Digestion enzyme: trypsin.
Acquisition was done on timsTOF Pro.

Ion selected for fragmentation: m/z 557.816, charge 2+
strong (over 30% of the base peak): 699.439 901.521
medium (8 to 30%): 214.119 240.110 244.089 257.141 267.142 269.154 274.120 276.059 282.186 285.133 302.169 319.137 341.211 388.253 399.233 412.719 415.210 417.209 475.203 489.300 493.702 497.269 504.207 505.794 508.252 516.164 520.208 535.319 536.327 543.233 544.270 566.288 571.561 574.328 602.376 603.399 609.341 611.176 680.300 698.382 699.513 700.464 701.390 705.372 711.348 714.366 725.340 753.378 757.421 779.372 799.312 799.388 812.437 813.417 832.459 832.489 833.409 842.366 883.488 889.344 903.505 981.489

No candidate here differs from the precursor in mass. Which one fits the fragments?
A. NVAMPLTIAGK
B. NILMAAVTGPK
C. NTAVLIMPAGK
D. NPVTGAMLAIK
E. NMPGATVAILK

(A)
Counting the matched b and y ions gives 6 for A, 0 for B, 0 for C, 0 for D and 0 for E.

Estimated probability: 0.99
Peak identities:
b(2) 214.119
b(3)-H2O 267.142
y(4) 388.253
y(5) 489.300
y(6) 602.376
y(7) 699.439
y(9) 901.521